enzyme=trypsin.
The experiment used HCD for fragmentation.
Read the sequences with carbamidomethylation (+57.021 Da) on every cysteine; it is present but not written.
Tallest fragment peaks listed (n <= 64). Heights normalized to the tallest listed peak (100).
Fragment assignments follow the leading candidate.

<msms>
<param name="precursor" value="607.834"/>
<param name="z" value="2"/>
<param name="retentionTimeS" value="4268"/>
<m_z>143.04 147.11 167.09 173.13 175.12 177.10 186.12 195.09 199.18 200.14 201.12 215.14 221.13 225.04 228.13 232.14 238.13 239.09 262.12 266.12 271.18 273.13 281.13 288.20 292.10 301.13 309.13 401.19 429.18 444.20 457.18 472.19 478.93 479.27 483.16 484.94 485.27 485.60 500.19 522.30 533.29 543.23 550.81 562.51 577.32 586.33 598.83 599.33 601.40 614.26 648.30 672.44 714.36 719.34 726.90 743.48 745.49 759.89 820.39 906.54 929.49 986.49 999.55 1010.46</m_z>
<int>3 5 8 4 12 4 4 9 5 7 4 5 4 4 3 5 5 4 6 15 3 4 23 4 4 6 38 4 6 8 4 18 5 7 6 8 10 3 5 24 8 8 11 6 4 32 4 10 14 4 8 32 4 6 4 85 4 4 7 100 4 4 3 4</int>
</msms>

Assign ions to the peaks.
175.12: y1, 288.20: y2, 601.40: y5, 672.44: y6, 743.48: y7, 906.54: y8, 522.30: y9++, 550.81: y10++, 309.13: b3, 472.19: b4, 543.23: b5, 614.26: b6, 271.18: y2-NH3, 281.13: a3, 444.20: a4, 598.83: prec-H2O++, 167.09: GH-CO internal, 173.13: SI-CO internal, 195.09: GH internal, 201.12: SI internal, 273.13: HY-CO internal, 301.13: HY internal, 429.18: GHYA internal

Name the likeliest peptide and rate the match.
[Carbamyl]-AGHYAASIIIR
Estimated confidence: 99%